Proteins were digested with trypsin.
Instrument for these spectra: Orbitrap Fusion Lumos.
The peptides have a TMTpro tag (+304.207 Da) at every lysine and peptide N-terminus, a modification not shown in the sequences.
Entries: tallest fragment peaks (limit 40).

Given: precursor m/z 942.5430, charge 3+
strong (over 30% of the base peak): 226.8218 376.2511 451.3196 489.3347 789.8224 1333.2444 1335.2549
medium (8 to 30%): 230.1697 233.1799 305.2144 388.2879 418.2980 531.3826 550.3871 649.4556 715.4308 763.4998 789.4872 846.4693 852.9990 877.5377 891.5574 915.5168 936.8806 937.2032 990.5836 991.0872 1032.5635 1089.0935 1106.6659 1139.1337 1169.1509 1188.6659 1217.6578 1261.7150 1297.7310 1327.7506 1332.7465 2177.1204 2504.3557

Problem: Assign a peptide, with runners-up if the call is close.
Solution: ALPEMPESLKTEQNVVK
Match confidence: 0.99
Other contenders: nothing close

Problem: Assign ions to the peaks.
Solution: 489.3347 b2, 376.2511 b1, 451.3196 y1, 1169.1509 y15^2, 550.3871 y2, 715.4308 b4, 846.4693 b5, 305.2144 whole tag, 991.0872 y12^2 isotope, 1089.0935 b14^2, 990.5836 y12^2, 763.4998 y4, 877.5377 y10^2, 852.9990 b10^2, 649.4556 y3, 891.5574 y5